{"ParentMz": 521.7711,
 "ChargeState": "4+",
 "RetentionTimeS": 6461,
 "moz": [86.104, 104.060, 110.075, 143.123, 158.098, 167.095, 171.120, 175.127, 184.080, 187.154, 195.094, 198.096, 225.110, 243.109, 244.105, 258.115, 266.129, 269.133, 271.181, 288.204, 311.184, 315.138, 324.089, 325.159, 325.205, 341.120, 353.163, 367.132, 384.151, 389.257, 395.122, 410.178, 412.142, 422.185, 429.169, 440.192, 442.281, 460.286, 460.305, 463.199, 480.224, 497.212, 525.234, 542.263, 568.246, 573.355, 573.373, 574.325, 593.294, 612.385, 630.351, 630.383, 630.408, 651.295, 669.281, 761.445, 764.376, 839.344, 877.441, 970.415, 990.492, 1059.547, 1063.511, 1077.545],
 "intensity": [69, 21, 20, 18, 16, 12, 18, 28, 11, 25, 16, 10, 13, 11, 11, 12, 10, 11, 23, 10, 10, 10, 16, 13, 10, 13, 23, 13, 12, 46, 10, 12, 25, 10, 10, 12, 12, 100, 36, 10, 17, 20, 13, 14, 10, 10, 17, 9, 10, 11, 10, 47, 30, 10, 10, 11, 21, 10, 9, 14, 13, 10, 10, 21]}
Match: NGADALISAGHSGATMGLATLR
Probability: 90%
Alternative assignments: none
Modified residues: none
Calculated mass: 2083.0480 Da
Taxon: Helicobacter pylori
Neutral mass: 2083.055 Da
Order not shown by the fragments: N1-A3, D4-A5, I7-H11, S12-T15, L21-R22
Explained peaks:
158.098: y1-17
243.109: b3
266.129: internal AGH
271.181: y2-17
288.204: y2
341.120: b4-17
353.163: internal SAGH
389.257: y3
412.142: b5-17
429.169: b5
442.281: y4-18
460.286: y4
525.234: b6-17
542.263: b6
573.373: y5
612.385: y6-18
630.383: y6
761.445: y7
990.492: b11-17
1059.547: y11-18
1077.545: y11

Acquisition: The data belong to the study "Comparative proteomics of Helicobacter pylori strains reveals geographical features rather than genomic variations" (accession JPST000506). Digestion: trypsin.